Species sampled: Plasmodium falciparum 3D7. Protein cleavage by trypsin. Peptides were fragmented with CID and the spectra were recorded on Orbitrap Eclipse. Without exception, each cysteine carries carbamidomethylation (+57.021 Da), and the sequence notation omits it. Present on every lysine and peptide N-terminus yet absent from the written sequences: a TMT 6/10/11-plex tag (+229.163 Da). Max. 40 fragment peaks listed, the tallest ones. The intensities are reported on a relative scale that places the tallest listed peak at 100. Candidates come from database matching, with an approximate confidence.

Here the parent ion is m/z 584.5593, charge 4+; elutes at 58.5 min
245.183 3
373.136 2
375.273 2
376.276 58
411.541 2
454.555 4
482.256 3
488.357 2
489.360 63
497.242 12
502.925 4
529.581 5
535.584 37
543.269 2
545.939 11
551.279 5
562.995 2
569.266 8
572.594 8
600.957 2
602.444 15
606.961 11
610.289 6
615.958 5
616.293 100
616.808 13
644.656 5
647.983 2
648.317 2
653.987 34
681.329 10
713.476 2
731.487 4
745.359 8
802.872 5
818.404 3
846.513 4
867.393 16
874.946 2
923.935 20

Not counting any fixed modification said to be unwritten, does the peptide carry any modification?
Yes, specifically phosphorylation on S3.

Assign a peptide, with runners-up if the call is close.
HDS[Phospho]PKEEQDELIK
Certainty: confident
Competing matches: none found

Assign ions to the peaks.
376.28 y1; 489.36 y2; 245.18 y2²⁺; 602.44 y3; 731.49 y4; 846.51 y5; 563.00 y10³⁺; 482.26 b2; 616.81 b6²⁺; 411.54 b6³⁺; 681.33 b7²⁺; 454.56 b7³⁺; 745.36 b8²⁺; 497.24 b8³⁺; 802.87 b9²⁺; 535.58 b9³⁺; 867.39 b10²⁺; 923.94 b11²⁺; 616.29 b11³⁺; 653.99 b12³⁺; 713.48 y4-H2O; 551.28 b3-H3PO4; 818.40 b10-H3PO4²⁺; 874.95 b11-H3PO4²⁺; 373.14 EQD internal

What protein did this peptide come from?
Uncharacterized protein (PF3D7_0824800, Q8IB82), residues 428 to 440.

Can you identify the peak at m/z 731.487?
Assignment for m/z 731.487: y4, i.e. the last 4 residues (ELIK), charge 1+.

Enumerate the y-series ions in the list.
y1, y2, y3, y4, y5 and y10.